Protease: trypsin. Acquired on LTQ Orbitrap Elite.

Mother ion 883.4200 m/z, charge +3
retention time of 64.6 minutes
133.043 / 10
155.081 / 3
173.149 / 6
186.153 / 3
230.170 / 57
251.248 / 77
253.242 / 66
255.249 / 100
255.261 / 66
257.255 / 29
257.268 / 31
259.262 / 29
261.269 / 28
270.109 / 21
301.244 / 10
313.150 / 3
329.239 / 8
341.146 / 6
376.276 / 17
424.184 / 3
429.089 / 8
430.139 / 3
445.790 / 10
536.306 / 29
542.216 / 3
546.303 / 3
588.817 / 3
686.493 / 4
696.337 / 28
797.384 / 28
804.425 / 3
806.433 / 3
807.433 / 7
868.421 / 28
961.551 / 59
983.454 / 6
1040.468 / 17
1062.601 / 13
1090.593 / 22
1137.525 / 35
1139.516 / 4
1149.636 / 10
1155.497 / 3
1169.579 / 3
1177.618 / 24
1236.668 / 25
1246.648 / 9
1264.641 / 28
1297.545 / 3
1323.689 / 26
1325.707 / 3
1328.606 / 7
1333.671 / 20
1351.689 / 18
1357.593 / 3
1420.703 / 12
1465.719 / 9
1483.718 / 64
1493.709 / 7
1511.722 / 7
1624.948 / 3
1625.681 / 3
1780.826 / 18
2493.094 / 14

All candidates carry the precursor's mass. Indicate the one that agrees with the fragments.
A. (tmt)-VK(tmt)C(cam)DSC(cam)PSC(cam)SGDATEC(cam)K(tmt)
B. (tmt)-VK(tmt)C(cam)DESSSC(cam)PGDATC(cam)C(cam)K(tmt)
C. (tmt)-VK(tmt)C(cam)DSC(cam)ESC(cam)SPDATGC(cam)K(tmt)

Answer: B, (tmt)-VK(tmt)C(cam)DESSSC(cam)PGDATC(cam)C(cam)K(tmt).

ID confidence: 0.99
Assigned peaks: 376.276 y(1) +K(tmt); 536.306 y(2) +C(cam); 696.337 y(3) +C(cam); 797.384 y(4) +T; 868.421 y(5) +A; 983.454 y(6) +D; 1040.468 y(7) +G; 1137.525 y(8) +P; 1297.545 y(9) +C(cam); 329.239 b(1) +(tmt)-V; 686.493 b(2) +K(tmt); 961.551 b(4) +C(cam)D; 1090.593 b(5) +E; 1177.618 b(6) +S; 1351.689 b(8) +SS; 1511.722 b(9) +C(cam); 1780.826 b(12) +PGD; 1246.648 b(7)-18; 1333.671 b(8)-18; 1493.709 b(9)-18; 301.244 a(1); 1062.601 a(5); 1149.636 a(6); 1323.689 a(8); 1483.718 a(9); 270.109 PGD internal; 341.146 PGDA internal; 430.139 C(cam)PGD internal; 133.043 immonium C(cam); 230.170 cleaved tag